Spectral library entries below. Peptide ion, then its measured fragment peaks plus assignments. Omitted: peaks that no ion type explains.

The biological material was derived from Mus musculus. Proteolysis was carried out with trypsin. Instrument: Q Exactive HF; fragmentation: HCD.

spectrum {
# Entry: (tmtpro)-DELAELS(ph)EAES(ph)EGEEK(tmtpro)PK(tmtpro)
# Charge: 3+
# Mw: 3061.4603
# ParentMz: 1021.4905
mass/charge  relative abundance  label
305.215  42  intact tag
392.247  19  a1
420.241  47  b1
451.321  55  y1
490.842  9  y3(2+)
521.290  11  a2
530.363  12  y2-H2O
548.374  100  y2
549.284  30  b2
555.363  8  y4(2+)
562.353  9  internal EK(tmtpro)
634.374  15  a3
648.394  7  y6(2+)
662.370  28  b3
733.408  38  b4
748.417  5  internal GEEK(tmtpro)
862.450  52  b5
975.532  13  b6
1044.552  9  b7-H3PO4
1173.596  9  b8-H3PO4
}
P(correct): 90%

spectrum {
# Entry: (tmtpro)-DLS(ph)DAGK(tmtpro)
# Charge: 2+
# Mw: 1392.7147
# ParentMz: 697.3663
mass/charge  relative abundance  label
305.215  73  intact tag
392.247  8  a1
420.242  100  b1
451.320  63  y1
508.343  29  y2
533.327  16  b2
579.379  75  y3
602.348  14  b3-H3PO4
648.377  57  p-H3PO4(2+)
694.410  12  y4
717.376  62  b4-H3PO4
763.427  11  y5-H3PO4
788.413  13  b5-H3PO4
845.435  10  b6-H3PO4
876.511  26  y6-H3PO4
}
P(correct): 99%

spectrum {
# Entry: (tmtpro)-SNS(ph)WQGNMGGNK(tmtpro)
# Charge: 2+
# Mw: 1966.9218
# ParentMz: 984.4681
mass/charge  relative abundance  label
305.215  100  intact tag
364.251  14  a1
392.247  62  b1
451.321  90  y1
478.295  11  a2
506.291  43  b2
565.363  25  y2
575.311  54  b3-H3PO4
622.386  31  y3
679.408  48  y4
761.390  38  b4-H3PO4
810.448  29  y5
889.449  26  b5-H3PO4
907.461  14  y6-NH3
981.512  51  y7
1060.515  25  b7-H3PO4
1092.545  10  y8-NH3
1295.653  17  y9
}
P(correct): 99%

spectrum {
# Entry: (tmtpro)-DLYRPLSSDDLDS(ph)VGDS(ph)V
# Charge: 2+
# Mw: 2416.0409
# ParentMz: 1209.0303
mass/charge  relative abundance  label
187.108  29  y2-H3PO4
302.135  19  y3-H3PO4
305.215  17  intact tag
359.157  8  y4-H3PO4
420.242  94  b1
433.257  7  internal LYR
533.327  25  b2
668.395  9  a3
676.364  42  b9(2+)
696.391  17  b3
724.871  12  b10-H2O(2+)
733.877  100  b10(2+)
790.418  14  b11(2+)
835.465  20  b4-NH3
838.927  10  b12-H2O(2+)
847.933  42  b12(2+)
852.492  18  b4
882.444  55  b13-H3PO4(2+)
931.978  7  b14-H3PO4(2+)
1018.003  14  b16-H3PO4(2+)
1351.719  21  b9
1466.747  30  b10
1694.852  8  b12
1763.868  8  b13-H3PO4
}
P(correct): 99%

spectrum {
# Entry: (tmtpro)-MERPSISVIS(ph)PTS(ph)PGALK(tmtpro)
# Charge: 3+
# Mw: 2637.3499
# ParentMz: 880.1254
mass/charge  relative abundance  label
155.082  9  internal PG
226.119  10  internal PGA
305.215  21  intact tag
361.203  6  b3(2+)
395.262  7  y5(2+)
429.773  11  y6-H3PO4(2+)
436.256  12  b1
451.321  100  y1
453.246  6  b5(2+)
544.299  6  b7-H2O(2+)
553.304  32  b7(2+)
564.405  51  y2
565.298  10  b2
593.833  6  b8-H2O(2+)
602.839  25  b8(2+)
635.442  33  y3
659.380  13  b9(2+)
692.464  33  y4
693.892  67  b10-H3PO4(2+)
704.373  12  b3-NH3
721.400  12  b3
742.418  15  b11-H3PO4(2+)
789.517  82  y5
818.447  13  b4
858.539  20  y6-H3PO4
1105.603  12  b7
1176.674  33  a8
1204.669  19  b8
1289.759  17  a9
1317.755  8  b9
1386.776  20  b10-H3PO4
}
P(correct): 98%